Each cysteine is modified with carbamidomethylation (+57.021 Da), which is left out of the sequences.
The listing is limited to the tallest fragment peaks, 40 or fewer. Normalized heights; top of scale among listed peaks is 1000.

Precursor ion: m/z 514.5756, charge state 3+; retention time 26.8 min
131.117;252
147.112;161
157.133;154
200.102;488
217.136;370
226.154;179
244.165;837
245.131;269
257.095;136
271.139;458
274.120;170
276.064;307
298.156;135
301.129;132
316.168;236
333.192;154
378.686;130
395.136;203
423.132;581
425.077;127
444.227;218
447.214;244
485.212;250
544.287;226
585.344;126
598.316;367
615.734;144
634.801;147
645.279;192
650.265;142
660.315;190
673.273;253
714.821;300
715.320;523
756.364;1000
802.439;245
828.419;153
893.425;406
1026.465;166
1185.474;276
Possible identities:
1) LCDFIHPDYHPK - confident
Modified residues: only the fixed ones
Chemical formula: C71H100N18O19S
Intensity explained: 40%
Cleavages seen: 7 of 11
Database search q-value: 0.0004
Protein: Diacylglycerol kinase (Fjoh_4464, A5FBF1)
Interpreted peaks: 147.112 y1 | 226.154 y2-H2O | 244.165 y2 | 274.120 b2 | 378.686 y6 2+ | 423.132 internal CDF | 447.214 y7 2+ | 544.287 y4 | 634.801 y10 2+ | 714.821 y11 2+ | 756.364 y6 | 893.425 y7

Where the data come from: Sampled organism(s): Flavobacterium johnsoniae UW101. Recorded for this sample: strain: UW101; material: soluble fraction; extract: SDS-PAGE gel bands, trypsin digest. The proteins were cleaved with trypsin. Instrument = Orbitrap Fusion Lumos.